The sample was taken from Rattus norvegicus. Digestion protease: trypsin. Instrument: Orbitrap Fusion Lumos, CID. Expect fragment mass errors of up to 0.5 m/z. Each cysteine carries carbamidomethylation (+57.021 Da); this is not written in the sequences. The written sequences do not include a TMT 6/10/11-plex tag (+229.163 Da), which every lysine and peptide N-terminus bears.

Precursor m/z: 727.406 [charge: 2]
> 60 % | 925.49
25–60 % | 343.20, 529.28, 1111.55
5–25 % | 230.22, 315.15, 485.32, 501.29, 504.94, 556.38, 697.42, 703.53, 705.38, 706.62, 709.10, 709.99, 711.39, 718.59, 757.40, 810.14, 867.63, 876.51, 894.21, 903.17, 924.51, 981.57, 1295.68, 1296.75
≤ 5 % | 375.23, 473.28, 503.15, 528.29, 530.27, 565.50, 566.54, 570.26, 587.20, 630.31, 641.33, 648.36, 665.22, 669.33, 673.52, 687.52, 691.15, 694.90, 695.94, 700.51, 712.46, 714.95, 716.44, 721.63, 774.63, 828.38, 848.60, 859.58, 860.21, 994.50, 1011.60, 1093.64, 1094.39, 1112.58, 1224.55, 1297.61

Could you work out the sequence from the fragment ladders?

The neutral mass is 1452.797 Da for the 2+ precursor at m/z 727.406.

The y ladder begins at 19.018 (water plus a proton) and is read from the C-terminus:
y(n) 473.28: +454.26 = a mass that would fit K(+229.16) + P
y(n) 587.20: +113.92 = a mass that would fit N, or G + G
y(n) 700.51: +113.31 = L/I
y(n) 757.40: +56.89 = G
y(n) 828.38: +70.98 = A
y(n) 925.49: +97.11 = P
y(n) 1111.55: +186.06 = W
End of the y ladder to MH+: 342.25 = L/I with the terminal +229.16

The b series is read from the N-terminus and starts from a proton (1.007):
b1 343.20: +342.19 = L/I with the terminal +229.16
b2 529.28: +186.08 = W
b4 697.42: +168.14 = a mass that would fit A + P
b6 867.63: +170.21 = a mass that would fit A + V, or G + L/I
b7 924.51: +56.88 = G
b8 981.57: +57.06 = G
Subtract the last b ion from the whole peptide (MH+, less water): 454.22 = a mass that would fit K(+229.16) + P

So far the sequence reads LWPAGLGG[454.26], with masses in place of the unread parts. Each L may be isoleucine.

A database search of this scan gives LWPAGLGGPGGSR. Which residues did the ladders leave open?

454.26 = PGGSR (calculated 454.229)
Its calculated mass is 1452.804 Da, and the precursor gives 1452.797.

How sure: very strong, 99%
Fragment annotation: 473.28 y5+, 587.20 y7+, 700.51 y8+, 757.40 y9+, 828.38 y10+, 925.49 y11+, 1111.55 y12+, 556.38 y12++, 343.20 b1+, 529.28 b2+, 697.42 b4+, 867.63 b6+, 924.51 b7+, 981.57 b8+, 570.26 y7-NH3+, 1093.64 y12-H2O+, 501.29 a2+, 669.33 a4+, 718.59 precursor-H2O++, 1112.58 y12+ isotope